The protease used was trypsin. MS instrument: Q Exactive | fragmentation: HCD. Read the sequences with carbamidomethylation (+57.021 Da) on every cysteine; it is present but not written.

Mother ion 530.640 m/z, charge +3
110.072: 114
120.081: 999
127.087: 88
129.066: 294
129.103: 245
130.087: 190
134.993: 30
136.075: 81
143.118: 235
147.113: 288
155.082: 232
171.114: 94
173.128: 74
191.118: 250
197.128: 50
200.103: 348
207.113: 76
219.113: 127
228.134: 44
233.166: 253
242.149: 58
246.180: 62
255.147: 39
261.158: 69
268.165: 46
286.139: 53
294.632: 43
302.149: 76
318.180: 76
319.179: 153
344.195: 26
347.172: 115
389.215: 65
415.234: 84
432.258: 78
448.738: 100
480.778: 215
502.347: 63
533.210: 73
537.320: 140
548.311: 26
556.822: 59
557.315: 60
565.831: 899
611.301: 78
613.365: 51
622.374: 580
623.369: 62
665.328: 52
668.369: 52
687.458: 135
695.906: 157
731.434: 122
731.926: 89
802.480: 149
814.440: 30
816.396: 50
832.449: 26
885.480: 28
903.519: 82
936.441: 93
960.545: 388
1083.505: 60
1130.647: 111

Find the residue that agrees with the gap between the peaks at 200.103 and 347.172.
The difference is 147.069, which corresponds to phenylalanine (F), residue mass 147.068.

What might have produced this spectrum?
GAAFLGLGTDSVRVVK
Reliability: very strong, 99%
Other contenders: none in contention

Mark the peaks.
120.081 Imm-F
129.066 b2
129.103 y1-H2O
130.087 y1-NH3
143.118 int. LG-CO
147.113 y1
171.114 int. LG
173.128 y3^2
191.118 int. AF-CO
200.103 b3
219.113 int. AF
228.134 int. GLG
233.166 int. FL-CO
246.180 y2
261.158 int. FL
318.180 int. FLG
319.179 a4
347.172 b4
480.778 y9^2
537.320 y10^2
556.822 y11-H2O^2
557.315 y11-NH3^2
565.831 y11^2
613.365 y12-H2O^2
622.374 y12^2
687.458 y6
695.906 y13^2
802.480 y7
903.519 y8
960.545 y9
1130.647 y11